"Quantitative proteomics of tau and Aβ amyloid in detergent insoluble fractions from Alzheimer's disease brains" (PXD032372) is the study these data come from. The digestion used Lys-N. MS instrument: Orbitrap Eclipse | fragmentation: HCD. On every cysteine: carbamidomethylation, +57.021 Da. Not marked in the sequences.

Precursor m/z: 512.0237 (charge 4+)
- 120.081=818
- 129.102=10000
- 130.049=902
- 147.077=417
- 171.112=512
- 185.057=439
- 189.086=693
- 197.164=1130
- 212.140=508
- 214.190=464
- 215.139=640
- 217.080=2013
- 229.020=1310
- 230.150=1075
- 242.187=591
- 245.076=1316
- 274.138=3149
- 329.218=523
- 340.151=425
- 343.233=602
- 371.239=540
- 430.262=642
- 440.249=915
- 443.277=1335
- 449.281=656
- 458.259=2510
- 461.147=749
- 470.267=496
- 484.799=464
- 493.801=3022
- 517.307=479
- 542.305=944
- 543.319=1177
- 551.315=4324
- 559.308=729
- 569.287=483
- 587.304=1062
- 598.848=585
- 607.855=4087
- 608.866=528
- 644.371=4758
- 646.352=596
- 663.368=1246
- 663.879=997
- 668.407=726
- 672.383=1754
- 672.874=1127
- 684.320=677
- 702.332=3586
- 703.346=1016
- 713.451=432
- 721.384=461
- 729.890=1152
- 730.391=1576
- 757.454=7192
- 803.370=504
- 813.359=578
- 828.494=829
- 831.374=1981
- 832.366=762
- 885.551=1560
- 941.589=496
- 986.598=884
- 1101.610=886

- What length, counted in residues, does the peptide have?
  The peptide is 18 residues long.

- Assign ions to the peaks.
  274.138 is y3 +PSA, 543.319 is y5 +RI, 644.371 is y6 +T, 757.454 is y7 +L, 885.551 is y8 +K, 443.277 is y8²⁺, 986.598 is y9 +T, 493.801 is y9²⁺, 1101.610 is y10 +D, 551.315 is y10²⁺, 607.855 is y11²⁺ +L, 672.383 is y12²⁺ +E, 729.890 is y13²⁺ +D, 242.187 is b2 +KI, 329.218 is b3 +S, 458.259 is b4 +E, 587.304 is b5 +E, 702.332 is b6 +D, 831.374 is b7 +E, 484.799 is y9-H2O²⁺, 542.305 is y10-H2O²⁺, 598.848 is y11-H2O²⁺, 663.368 is y12-H2O²⁺, 721.384 is y13-NH3²⁺, 440.249 is b4-H2O, 569.287 is b5-H2O, 684.320 is b6-H2O, 813.359 is b7-H2O, 214.190 is a2, 430.262 is a4, 559.308 is a5, 189.086 is internal-SE-CO, 212.140 is internal-TK-H2O, 215.139 is internal-LT, 217.080 is internal-SE, 230.150 is internal-TK, 245.076 is internal-ED, 343.233 is internal-TKL, 371.239 is internal-LTR, 461.147 is internal-SEED, 730.391 is y13²⁺ isotope

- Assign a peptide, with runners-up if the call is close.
  - KISEEDELDTKLTRIPSA (0.99)